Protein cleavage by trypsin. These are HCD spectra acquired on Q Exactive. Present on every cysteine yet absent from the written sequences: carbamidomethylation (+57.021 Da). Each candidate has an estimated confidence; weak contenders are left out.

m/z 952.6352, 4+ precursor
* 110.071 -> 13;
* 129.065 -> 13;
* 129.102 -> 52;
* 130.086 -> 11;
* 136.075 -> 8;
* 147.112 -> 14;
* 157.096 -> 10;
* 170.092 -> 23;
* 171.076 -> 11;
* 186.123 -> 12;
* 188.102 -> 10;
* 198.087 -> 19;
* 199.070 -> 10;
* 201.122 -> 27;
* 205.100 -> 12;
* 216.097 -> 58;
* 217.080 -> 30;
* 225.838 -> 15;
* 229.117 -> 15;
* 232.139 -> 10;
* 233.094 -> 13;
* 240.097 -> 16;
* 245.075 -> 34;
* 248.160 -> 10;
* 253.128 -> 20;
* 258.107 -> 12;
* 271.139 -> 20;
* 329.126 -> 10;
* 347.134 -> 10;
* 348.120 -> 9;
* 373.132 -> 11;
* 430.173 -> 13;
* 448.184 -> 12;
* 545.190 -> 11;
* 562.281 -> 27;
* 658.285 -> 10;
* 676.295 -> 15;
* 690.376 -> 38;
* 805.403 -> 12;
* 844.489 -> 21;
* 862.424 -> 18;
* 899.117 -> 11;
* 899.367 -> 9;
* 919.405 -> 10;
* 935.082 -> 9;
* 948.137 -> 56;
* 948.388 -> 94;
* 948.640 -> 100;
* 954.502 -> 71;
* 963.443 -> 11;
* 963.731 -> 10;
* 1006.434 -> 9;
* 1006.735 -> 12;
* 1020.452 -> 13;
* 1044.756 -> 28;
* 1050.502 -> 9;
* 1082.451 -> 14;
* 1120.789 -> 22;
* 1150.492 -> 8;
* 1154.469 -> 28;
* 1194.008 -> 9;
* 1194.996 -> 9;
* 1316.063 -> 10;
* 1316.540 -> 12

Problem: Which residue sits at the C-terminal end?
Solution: Lysine [K].

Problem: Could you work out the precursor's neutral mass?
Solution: A neutral mass of 3806.512 Da follows from (m/z − 1.00728) × 4.

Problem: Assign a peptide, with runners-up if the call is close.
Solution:
1. GGTMTDLDEQEDESMETTGKDEDENSTGN[+0.9840]KGEQTK [0.98]

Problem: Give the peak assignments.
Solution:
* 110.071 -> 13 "n/a";
* 129.065 -> 13 "n/a";
* 129.102 -> 52 "y1-H2O";
* 130.086 -> 11 "y1-NH3";
* 136.075 -> 8 "n/a";
* 147.112 -> 14 "y1";
* 157.096 -> 10 "n/a";
* 170.092 -> 23 "n/a";
* 171.076 -> 11 "n/a";
* 186.123 -> 12 "internal GK";
* 188.102 -> 10 "a3";
* 198.087 -> 19 "b3-H2O";
* 199.070 -> 10 "internal TD-H2O";
* 201.122 -> 27 "internal DL-CO";
* 205.100 -> 12 "internal TM-CO";
* 216.097 -> 58 "b3";
* 217.080 -> 30 "internal TD";
* 225.838 -> 15 "n/a";
* 229.117 -> 15 "internal DL";
* 232.139 -> 10 "n/a";
* 233.094 -> 13 "internal TM";
* 240.097 -> 16 "internal EQ-H2O";
* 245.075 -> 34 "internal DE";
* 248.160 -> 10 "y2";
* 253.128 -> 20 "n/a";
* 258.107 -> 12 "internal EQ";
* 271.139 -> 20 "n/a";
* 329.126 -> 10 "b4-H2O";
* 347.134 -> 10 "b4";
* 348.120 -> 9 "internal MTD";
* 373.132 -> 11 "internal DEQ";
* 430.173 -> 13 "b5-H2O";
* 448.184 -> 12 "b5";
* 545.190 -> 11 "n/a";
* 562.281 -> 27 "y5";
* 658.285 -> 10 "b7-H2O";
* 676.295 -> 15 "b7";
* 690.376 -> 38 "y6";
* 805.403 -> 12 "y7";
* 844.489 -> 21 "n/a";
* 862.424 -> 18 "y8";
* 899.117 -> 11 "n/a";
* 899.367 -> 9 "n/a";
* 919.405 -> 10 "y17 2+";
* 935.082 -> 9 "n/a";
* 948.137 -> 56 "prec-H2O 4+";
* 948.388 -> 94 "prec-NH3 4+";
* 948.640 -> 100 "prec-NH3 4+ isotope";
* 954.502 -> 71 "n/a";
* 963.443 -> 11 "n/a";
* 963.731 -> 10 "n/a";
* 1006.434 -> 9 "n/a";
* 1006.735 -> 12 "n/a";
* 1020.452 -> 13 "y19 2+";
* 1044.756 -> 28 "y28 3+";
* 1050.502 -> 9 "y10";
* 1082.451 -> 14 "y29 3+";
* 1120.789 -> 22 "y30 3+";
* 1150.492 -> 8 "y21 2+";
* 1154.469 -> 28 "y31 3+";
* 1194.008 -> 9 "y22 2+";
* 1194.996 -> 9 "n/a";
* 1316.063 -> 10 "n/a";
* 1316.540 -> 12 "n/a"

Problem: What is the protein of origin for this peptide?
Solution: SWI/SNF complex subunit SMARCC2 (SMARCC2, Q8TAQ2), residues 374 to 408.